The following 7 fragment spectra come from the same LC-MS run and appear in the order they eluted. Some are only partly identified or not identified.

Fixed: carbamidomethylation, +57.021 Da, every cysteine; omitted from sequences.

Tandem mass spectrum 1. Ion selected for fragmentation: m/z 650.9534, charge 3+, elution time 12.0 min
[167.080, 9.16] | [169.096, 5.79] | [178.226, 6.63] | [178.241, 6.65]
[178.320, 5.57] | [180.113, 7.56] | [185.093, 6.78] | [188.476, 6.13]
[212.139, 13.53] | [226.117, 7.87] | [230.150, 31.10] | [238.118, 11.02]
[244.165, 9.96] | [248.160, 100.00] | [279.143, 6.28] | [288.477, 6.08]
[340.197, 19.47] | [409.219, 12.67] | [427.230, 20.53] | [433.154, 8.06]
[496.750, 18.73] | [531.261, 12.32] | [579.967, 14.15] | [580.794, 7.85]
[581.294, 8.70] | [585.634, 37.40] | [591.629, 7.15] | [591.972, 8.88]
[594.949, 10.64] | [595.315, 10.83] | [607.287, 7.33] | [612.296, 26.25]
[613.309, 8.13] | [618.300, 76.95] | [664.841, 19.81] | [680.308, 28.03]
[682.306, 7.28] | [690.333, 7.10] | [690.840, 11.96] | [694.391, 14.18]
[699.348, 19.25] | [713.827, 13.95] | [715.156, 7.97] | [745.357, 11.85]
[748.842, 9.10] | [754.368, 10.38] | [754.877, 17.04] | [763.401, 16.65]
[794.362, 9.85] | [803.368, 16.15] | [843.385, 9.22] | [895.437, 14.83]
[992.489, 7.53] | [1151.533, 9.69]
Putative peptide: AGTKS(+79.97)PAVS(+79.97)PSKTSEDTK
Assignment confidence: 55%
Other contenders: AGT(+79.97)KSPAVS(+79.97)PSKTSEDTK (35%)
Too few site-determining ions to place the modification firmly.
Observed mass: 1949.838 Da
Peak labels, assuming the first:
y2+ 248.160
prec-H3PO4+++ 618.300
y2-H2O+ 230.150
y6+ 680.308
b5-H3PO4+ 427.230
y13-H3PO4++ 664.841
b4-H2O+ 340.197
y9++ 496.750
b16-H3PO4++ 803.368
y8+ 895.437
b8-H3PO4+ 694.391
y13++ 713.827
y10-H3PO4++ 531.261
b7-H3PO4+ 595.315
internal-PS-H2O 167.080
y11-H3PO4++ iso1 581.294
internal-TSED 433.154
y11-H3PO4++ 580.794
y9+ 992.489
internal-PS 185.093
internal-PA 169.096

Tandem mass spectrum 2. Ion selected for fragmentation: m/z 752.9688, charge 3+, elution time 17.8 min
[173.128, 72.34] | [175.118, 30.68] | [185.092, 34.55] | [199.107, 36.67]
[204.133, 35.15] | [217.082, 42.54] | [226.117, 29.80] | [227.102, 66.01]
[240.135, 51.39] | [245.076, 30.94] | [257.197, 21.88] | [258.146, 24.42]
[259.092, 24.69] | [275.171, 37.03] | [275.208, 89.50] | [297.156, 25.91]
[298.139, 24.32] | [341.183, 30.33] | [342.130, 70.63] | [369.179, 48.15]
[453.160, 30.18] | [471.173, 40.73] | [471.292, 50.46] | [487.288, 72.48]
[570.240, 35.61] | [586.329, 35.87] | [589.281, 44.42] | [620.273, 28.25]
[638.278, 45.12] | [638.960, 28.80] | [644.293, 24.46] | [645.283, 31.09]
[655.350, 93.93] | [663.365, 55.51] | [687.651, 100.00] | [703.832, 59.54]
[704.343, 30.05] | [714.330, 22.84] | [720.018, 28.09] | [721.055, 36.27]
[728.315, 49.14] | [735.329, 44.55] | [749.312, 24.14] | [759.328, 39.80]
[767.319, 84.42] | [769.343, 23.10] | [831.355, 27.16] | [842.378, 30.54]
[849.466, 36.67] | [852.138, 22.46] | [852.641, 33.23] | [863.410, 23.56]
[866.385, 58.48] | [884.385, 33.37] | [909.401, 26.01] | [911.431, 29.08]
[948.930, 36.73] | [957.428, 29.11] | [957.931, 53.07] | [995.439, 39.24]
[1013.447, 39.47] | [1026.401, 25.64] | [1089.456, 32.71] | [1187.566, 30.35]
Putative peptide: REEQTDT(+79.97)S(+79.97)DGESVTHHIR
Assignment confidence: 85%
Other contenders: other (15%)
Cleavages seen: 5 of 17
Observed mass: 2255.885 Da
Peak labels:
y5+ 663.365
b6+ 759.328
y7+ 849.466
y1+ 175.118
b5+ 644.293

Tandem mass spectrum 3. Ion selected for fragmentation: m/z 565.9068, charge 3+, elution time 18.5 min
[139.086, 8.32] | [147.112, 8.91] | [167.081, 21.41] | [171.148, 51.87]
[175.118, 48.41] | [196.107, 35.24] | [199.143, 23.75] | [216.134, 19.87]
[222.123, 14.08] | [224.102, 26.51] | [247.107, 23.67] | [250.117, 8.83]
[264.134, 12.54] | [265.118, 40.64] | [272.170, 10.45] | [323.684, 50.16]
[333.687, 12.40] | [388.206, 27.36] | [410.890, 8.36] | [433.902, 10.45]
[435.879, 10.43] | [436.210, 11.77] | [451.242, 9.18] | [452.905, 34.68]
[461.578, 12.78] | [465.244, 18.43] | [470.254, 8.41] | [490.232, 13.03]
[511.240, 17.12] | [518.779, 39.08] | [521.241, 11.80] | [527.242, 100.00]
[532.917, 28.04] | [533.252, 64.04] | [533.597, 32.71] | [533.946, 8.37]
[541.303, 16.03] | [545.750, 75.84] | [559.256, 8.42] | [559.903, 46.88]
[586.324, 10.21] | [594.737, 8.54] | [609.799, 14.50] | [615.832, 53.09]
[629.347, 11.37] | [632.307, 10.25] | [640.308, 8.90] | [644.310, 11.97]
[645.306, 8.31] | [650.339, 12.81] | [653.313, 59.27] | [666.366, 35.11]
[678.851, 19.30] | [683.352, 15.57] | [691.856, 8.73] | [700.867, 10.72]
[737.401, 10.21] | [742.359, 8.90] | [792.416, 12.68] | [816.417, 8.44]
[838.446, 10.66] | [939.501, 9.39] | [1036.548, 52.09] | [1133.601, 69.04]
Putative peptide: EYSKS(+79.97)MDESRLDR
Assignment confidence: 99%
Cleavages seen: 5 of 12
Observed mass: 1694.699 Da
Peak labels:
y9-H3PO4++ 545.750
y11-H3PO4++ 653.313
y5++ 323.684
y1+ 175.118
prec-H2O+++ 559.903
a2+ 265.118
y6++ 388.206
y8++ 511.240
y10-H3PO4++ 609.799
b4-H2O+ 490.232
y9++ 594.737

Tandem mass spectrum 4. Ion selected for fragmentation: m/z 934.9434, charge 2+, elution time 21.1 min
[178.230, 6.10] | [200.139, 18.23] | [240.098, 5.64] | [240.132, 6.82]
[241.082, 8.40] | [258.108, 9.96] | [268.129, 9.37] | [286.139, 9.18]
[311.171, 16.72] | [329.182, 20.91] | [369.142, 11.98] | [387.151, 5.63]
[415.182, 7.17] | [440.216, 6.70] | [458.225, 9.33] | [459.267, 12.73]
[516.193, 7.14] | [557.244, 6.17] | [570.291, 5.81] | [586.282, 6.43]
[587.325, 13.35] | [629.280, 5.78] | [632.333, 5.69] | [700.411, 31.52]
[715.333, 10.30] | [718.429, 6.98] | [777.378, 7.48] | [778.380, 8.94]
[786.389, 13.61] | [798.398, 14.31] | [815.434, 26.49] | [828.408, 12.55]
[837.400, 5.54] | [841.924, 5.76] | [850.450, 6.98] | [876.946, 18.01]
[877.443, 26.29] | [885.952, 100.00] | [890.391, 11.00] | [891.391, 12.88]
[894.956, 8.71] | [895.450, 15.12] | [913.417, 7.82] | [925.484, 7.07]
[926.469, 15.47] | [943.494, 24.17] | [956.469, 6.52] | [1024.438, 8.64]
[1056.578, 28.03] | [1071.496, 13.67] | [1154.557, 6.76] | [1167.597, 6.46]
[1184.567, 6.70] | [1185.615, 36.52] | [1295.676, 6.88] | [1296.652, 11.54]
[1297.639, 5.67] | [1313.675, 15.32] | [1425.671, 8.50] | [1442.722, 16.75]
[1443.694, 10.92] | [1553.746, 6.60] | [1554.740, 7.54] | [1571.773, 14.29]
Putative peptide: AKEEQELQDIQSRS(+79.97)K
Assignment confidence: 80%
Other contenders: AKEEQELQDIQS(+79.97)RSK (15%)
Too few site-determining ions to place the modification firmly.
Observed mass: 1867.872 Da
Peak labels, assuming the first:
prec-H3PO4++ 885.952
y10-H3PO4+ 1185.615
y6-H3PO4+ 700.411
y9-H3PO4+ 1056.578
y7-H3PO4+ 815.434
y8-H3PO4+ 943.494
b3+ 329.182
b2+ 200.139
y12-H3PO4+ 1442.722
b3-H2O+ 311.171
y11-H3PO4+ 1313.675
y13-H3PO4+ 1571.773
b9+ 1071.496
y13-H3PO4++ 786.389
y5-H3PO4+ 587.325
y4-H3PO4+ 459.267
b7+ 828.408
internal-EEQ-H2O 369.142
b6+ 715.333
internal-EQ 258.108
b4+ 458.225
b13++ 778.380
y8-NH3+ 1024.438
y7+ 913.417
internal-EEQE 516.193
y9+ 1154.557
b10+ 1184.567
b4-H2O+ 440.216
b8+ 956.469
b5+ 586.282
y4+ 557.244
internal-EQ-H2O 240.098
internal-EEQ 387.151

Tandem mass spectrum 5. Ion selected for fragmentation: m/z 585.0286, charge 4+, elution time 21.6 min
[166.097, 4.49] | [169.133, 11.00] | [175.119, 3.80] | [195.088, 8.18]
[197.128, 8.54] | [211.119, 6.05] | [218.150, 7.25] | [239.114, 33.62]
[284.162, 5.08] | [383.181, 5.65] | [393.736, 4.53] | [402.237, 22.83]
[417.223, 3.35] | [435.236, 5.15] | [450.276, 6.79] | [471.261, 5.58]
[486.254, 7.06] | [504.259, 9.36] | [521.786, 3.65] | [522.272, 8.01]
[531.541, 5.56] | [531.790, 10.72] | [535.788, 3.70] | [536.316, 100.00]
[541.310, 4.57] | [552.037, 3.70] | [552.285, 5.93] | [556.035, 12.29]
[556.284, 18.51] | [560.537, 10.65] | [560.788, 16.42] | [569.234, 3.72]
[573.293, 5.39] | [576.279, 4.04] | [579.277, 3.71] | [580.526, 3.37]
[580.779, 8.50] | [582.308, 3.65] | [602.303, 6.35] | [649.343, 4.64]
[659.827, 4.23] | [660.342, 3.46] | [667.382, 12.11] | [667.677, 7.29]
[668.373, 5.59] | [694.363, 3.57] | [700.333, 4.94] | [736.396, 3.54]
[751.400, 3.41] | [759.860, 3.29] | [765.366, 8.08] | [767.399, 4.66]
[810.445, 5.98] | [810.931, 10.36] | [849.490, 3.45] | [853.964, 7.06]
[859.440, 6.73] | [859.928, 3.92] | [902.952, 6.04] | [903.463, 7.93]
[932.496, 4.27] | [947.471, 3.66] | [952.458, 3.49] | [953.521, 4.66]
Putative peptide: HTPVSPSSKNEKLS(+79.97)PVS(+79.97)PSAK
Assignment confidence: 95%
Cleavages seen: 7 of 20
Observed mass: 2336.085 Da
Peak labels:
b2+ 239.114
y4+ 402.237
prec-H3PO4++++ iso1 560.788
y7-H3PO4+ 667.382
prec-H3PO4++++ 560.537
b5-H2O+ 504.259
prec-H2O++++ iso1 580.779
b5+ 522.272
b9-H2O+ 903.463
y2+ 218.150
a2+ 211.119
y17-H3PO4++ 902.952
y7++ 383.181
y5-H3PO4+ 471.261
b4+ 435.236
internal-PVS 284.162
y19+++ 700.333
y12-H3PO4++ 659.827
y5+ 569.234
prec-H2O++++ 580.526
b4-H2O+ 417.223

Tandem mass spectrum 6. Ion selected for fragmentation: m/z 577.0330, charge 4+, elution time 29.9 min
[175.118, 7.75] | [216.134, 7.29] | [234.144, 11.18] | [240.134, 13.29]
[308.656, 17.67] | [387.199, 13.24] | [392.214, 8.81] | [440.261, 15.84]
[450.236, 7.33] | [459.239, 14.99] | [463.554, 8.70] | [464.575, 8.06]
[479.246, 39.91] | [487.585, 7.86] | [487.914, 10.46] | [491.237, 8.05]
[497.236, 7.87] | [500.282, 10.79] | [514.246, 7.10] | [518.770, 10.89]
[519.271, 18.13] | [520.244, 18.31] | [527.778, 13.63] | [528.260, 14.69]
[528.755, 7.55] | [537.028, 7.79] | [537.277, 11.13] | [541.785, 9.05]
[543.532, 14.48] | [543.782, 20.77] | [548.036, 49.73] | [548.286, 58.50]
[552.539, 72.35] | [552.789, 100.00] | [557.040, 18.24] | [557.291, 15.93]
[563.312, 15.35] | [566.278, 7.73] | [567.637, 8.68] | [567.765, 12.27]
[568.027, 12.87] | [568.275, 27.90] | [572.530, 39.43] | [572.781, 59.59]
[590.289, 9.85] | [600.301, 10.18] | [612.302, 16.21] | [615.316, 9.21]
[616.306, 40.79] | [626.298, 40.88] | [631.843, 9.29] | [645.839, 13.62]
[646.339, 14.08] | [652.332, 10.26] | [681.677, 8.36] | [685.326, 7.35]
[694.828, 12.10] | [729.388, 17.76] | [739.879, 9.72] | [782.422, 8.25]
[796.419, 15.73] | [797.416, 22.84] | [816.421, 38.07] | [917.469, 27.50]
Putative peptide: T(+79.97)RSLPDRTPFHTSLHSGTSK
Assignment confidence: 55%
Other contenders: TRS(+79.97)LPDRTPFHTSLHSGTSK (40%); TRSLPDRT(+79.97)PFHTSLHSGTSK (5%)
Too few site-determining ions to place the modification firmly.
Observed mass: 2304.103 Da
Peak labels, assuming the first:
prec-H3PO4++++ iso1 552.789
prec-H3PO4++++ 552.539
prec-NH3++++ 572.781
b10++ 626.298
y6+ 616.306
y5+ 479.246
prec-H2O++++ 572.530
y8+ 816.421
y9+ 917.469
y14+++ 519.271
y7+ 729.388
y6++ 308.656
b4-H3PO4+ 440.261
b14-H3PO4++ 796.419
y9++ 459.239
b11-H3PO4++ iso1 646.339
b11-H3PO4++ 645.839
b11++ 694.828
y2+ 234.144
b13-H3PO4++ 739.879
y4+ 392.214
b11+++ 463.554
b12+++ 497.236
y9-H2O++ 450.236
y2-H2O+ 216.134

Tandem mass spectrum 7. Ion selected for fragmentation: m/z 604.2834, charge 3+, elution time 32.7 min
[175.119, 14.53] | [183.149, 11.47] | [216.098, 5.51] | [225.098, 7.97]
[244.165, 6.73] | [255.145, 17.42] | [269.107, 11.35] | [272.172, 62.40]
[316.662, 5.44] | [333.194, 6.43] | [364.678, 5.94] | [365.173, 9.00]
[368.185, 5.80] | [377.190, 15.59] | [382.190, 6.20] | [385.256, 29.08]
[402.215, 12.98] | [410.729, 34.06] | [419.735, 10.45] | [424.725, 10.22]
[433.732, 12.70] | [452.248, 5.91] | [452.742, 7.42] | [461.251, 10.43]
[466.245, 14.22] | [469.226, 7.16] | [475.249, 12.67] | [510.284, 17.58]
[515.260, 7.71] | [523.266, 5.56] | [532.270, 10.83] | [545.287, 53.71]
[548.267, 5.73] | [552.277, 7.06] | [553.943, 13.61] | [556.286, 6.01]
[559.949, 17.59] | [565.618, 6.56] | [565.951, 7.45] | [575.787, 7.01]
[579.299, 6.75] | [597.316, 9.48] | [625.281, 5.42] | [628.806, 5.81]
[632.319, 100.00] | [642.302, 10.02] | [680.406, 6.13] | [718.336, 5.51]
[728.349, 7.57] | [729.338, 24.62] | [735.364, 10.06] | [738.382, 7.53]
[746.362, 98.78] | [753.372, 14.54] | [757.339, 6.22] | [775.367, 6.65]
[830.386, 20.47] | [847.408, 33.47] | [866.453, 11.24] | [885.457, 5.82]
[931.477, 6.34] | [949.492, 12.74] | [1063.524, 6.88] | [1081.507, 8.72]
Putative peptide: KLMHSSS(+79.97)LTNSCIPR
Assignment confidence: 60%
Other contenders: KLMHSS(+79.97)SLTNSCIPR (35%)
Too few site-determining ions to place the modification firmly.
Observed mass: 1809.828 Da
Peak labels, assuming the first:
y5+ 632.319
y6+ 746.362
y2+ 272.172
y4+ 545.287
y7+ 847.408
y3+ 385.256
y6-NH3+ 729.338
y7-NH3+ 830.386
b4+ 510.284
y2-NH3+ 255.145
b7-H3PO4++ 377.190
b7-H3PO4+ 753.372
y1+ 175.119
b8-H3PO4++ 433.732
internal-MH 269.107
b8-H3PO4+ 866.453
b5+ 597.316
y6-NH3++ 365.173
internal-HS 225.098
y9-H3PO4++ 515.260
y6-H2O+ 728.349
internal-LMHS 469.226
internal-LMH 382.190
y6-H2O++ 364.678
internal-TN 216.098
y5++ 316.662

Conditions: Sample organism: Mus musculus. Conditions of this sample: strain: C57; material: sensorimotor cortex homogenate; treatment: alpha-synuclein preformed fibrils; time: 3 months post-injection; extract: phosphopeptide enrichment (PolyMAC). The protease here was trypsin. The measurements used Orbitrap Fusion Lumos as the mass spectrometer and HCD for fragmentation.